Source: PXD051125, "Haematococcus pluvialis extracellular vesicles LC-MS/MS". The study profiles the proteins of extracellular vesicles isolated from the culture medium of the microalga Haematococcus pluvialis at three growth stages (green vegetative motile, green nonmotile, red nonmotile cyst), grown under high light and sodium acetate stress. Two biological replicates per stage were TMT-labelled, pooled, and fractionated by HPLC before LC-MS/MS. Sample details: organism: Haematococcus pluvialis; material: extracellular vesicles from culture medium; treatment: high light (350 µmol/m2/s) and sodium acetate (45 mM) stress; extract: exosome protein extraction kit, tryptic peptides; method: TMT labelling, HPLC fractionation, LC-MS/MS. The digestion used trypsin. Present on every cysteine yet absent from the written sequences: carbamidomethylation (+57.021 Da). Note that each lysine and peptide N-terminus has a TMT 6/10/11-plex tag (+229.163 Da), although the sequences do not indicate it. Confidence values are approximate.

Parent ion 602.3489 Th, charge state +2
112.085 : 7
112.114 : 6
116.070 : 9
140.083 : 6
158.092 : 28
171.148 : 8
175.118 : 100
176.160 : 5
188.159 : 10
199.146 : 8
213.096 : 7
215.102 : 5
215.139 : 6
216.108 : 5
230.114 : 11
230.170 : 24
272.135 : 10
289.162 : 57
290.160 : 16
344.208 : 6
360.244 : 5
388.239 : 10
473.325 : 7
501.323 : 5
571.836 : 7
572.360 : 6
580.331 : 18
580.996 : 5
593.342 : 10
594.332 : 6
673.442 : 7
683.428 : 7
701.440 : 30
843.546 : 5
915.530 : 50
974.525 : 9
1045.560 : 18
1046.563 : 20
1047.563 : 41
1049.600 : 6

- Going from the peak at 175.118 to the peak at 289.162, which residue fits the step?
  The residue matching the gap of 114.044 is asparagine (N), residue mass 114.043.

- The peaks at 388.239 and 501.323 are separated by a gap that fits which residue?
  A gap of 113.084 fits leucine or isoleucine (L/I), residue mass 113.084.

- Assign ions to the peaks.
  175.118: y1 +R | 289.162: y2 +N | 388.239: b2 +GT | 501.323: b3 +L | 701.440: b5 +TV | 915.530: b7 +VD | 158.092: y1-NH3 | 272.135: y2-NH3 | 683.428: b5-H2O | 360.244: a2 | 473.325: a3 | 673.442: a5 | 593.342: precursor-H2O++ | 171.148: VV-CO internal | 199.146: VV internal | 215.102: VD internal | 215.139: TL internal | 230.170: intact tag

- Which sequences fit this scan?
  GTLTVVDNR
Probability correct: 99%
Close rivals: none

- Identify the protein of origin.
  Citrate synthase (HaLaN_15872, A0A699Z8L5, Haematococcus lacustris), residues 54 to 62; number of other genes with the same peptide: 1.

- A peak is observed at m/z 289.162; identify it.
  The peak at m/z 289.162 comes from y2, that is, the last 2 residues (NR), charge 1+.

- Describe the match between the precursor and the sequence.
  Theoretical m/z 602.3484; mass error +0.9 ppm.